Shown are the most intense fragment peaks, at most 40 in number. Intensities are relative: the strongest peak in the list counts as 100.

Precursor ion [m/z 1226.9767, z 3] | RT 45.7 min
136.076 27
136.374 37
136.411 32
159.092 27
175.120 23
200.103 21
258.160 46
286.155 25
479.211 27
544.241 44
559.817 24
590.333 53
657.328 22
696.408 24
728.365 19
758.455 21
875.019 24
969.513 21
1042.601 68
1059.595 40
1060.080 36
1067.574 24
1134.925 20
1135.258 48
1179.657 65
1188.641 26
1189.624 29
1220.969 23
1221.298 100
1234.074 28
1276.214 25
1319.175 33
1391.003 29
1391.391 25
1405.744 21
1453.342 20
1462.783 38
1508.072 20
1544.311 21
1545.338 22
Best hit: IYSDLYNQMNAFSLRDKLDLVHGNILNAITAR (0.90)
Formula: C163H260N46O49S | Calculated mass: 3677.8988 Da | Error: +2.6 ppm | Explained intensity: 50% | Cleavages seen: 11 of 31 | Protein match: Uncharacterized protein (Amuc_1985, B2UNT0) | Protein positions: 733-764 | Measured neutral mass: 3677.908 Da | Stretches of unproven order: I1-Y2, S3-D4, Q8-M9, N10-D19, L20-V21, G23-I25, L26-A31
Fragment annotation:
136.076 27 immonium Y
136.374 37 ?
136.411 32 ?
159.092 27 ?
175.120 23 y1
200.103 21 ?
258.160 46 ?
286.155 25 ?
479.211 27 b4
544.241 44 ?
559.817 24 ?
590.333 53 y11^2
657.328 22 ?
696.408 24 y13^2
728.365 19 ?
758.455 21 y7
875.019 24 ?
969.513 21 ?
1042.601 68 y10
1059.595 40 ?
1060.080 36 ?
1067.574 24 ?
1134.925 20 y30^3
1135.258 48 y30^3 isotope
1179.657 65 y11
1188.641 26 ?
1189.624 29 ?
1220.969 23 p-H2O^3
1221.298 100 p-NH3^3
1234.074 28 ?
1276.214 25 y23^2
1319.175 33 b22^2
1391.003 29 ?
1391.391 25 ?
1405.744 21 y25^2
1453.342 20 ?
1462.783 38 y26^2
1508.072 20 ?
1544.311 21 y27^2
1545.338 22 ?

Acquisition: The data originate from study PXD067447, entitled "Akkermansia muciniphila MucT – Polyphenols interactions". This one is from Akkermansia muciniphila ATCC BAA-835. Conditions of this sample: strain: MucT (ATCC BAA-835); material: cells; medium: basal medium; treatment: vehicle control; time: 12 h. Digestion of the proteins employed trypsin. Mass spectrometer: Orbitrap Exploris 480. Fragmentation method: HCD.